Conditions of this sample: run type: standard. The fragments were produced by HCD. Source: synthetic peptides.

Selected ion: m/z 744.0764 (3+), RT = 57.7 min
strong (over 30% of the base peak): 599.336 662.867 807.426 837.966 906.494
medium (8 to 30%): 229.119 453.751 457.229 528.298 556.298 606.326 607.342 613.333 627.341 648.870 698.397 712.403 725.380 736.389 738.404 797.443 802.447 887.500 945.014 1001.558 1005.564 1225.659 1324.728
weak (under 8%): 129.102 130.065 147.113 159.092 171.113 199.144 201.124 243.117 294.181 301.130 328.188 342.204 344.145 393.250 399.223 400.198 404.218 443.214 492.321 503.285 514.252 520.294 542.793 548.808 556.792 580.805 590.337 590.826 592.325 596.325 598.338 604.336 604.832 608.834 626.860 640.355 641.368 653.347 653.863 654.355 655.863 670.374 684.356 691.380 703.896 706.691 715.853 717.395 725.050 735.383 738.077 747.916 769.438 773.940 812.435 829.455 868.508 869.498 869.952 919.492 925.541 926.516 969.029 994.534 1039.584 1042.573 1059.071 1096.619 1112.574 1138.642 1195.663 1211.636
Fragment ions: 147.113 (y1 +K) | 294.181 (y2 +F) | 393.250 (y3 +V) | 492.321 (y4 +V) | 607.342 (y5 +D) | 736.389 (y6 +E) | 807.426 (y7 +A) | 404.218 (y7²⁺) | 906.494 (y8 +V) | 453.751 (y8²⁺) | 1005.564 (y9 +V) | 503.285 (y9²⁺) | 596.325 (y10²⁺ +W) | 653.347 (y11²⁺ +N) | 717.395 (y12²⁺ +K) | 773.940 (y13²⁺ +L) | 802.447 (y14²⁺ +G) | 837.966 (y15²⁺ +A) | 887.500 (y16²⁺ +V) | 945.014 (y17²⁺ +D) | 1001.558 (y18²⁺ +L) | 1059.071 (y19²⁺ +D) | 229.119 (b2 +LD) | 342.204 (b3 +L) | 457.229 (b4 +D) | 556.298 (b5 +V) | 627.341 (b6 +A) | 684.356 (b7 +G) | 797.443 (b8 +L) | 925.541 (b9 +K) | 1039.584 (b10 +N) | 520.294 (b10²⁺) | 1225.659 (b11 +W) | 613.333 (b11²⁺) | 1324.728 (b12 +V) | 662.867 (b12²⁺) | 712.403 (b13²⁺ +V) | 747.916 (b14²⁺ +A) | 812.435 (b15²⁺ +E) | 869.952 (b16²⁺ +D) | 919.492 (b17²⁺ +V) | 969.029 (b18²⁺ +V) | 129.102 (y1-H2O) | 829.455 (y15-NH3²⁺) | 653.863 (b12-H2O²⁺) | 654.355 (b12-NH3²⁺) | 703.896 (b13-NH3²⁺) | 201.124 (a2) | 738.077 (p-H2O³⁺) | 738.404 (p-NH3³⁺) | 171.113 (int. VA) | 199.144 (int. VV) | 301.130 (int. NW) | 328.188 (int. LDV) | 344.145 (int. DLD) | 399.223 (int. LDVA) | 400.198 (int. NWV) | 443.214 (int. DLDV) | 528.298 (int. KNWV) | 159.092 (immonium W)
Assignment: LDLDVAGLKNWVVAEDVVFK
Probability correct: 99%
Other possibilities: none found
Molecular formula: C104H164N24O30; Calculated mass: 2229.2045 Da; Mass error: +1.3 ppm; Share of listed intensity explained: 78%; Bonds covered: 19 of 19; Residues whose order the peaks leave open: none